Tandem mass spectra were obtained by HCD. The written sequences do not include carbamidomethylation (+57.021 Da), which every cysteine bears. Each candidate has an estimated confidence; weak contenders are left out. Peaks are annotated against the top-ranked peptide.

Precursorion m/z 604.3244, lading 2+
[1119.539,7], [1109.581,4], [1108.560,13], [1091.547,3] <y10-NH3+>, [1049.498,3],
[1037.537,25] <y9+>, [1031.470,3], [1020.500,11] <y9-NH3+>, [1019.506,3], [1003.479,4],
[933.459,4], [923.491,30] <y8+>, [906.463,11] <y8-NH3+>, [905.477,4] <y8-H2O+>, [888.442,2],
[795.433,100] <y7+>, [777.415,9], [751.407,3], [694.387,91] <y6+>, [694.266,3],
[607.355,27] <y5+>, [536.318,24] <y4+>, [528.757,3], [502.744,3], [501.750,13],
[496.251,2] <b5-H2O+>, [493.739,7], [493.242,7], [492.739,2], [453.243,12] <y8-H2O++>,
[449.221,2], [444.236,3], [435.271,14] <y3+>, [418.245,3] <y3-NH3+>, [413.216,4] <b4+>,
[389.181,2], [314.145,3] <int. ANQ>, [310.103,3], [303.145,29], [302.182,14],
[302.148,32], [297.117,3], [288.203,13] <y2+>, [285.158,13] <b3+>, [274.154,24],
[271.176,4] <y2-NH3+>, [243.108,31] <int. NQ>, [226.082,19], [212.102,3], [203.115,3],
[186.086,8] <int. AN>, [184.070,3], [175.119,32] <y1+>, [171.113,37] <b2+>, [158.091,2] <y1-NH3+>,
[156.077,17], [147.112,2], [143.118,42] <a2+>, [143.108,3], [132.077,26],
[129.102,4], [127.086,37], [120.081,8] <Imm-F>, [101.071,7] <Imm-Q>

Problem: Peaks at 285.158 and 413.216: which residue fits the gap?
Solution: The distance between the peaks is 128.058, which fits the residue mass of glutamine (Q), 128.059.

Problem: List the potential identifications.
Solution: VANQTSATFLR (confidence 99%)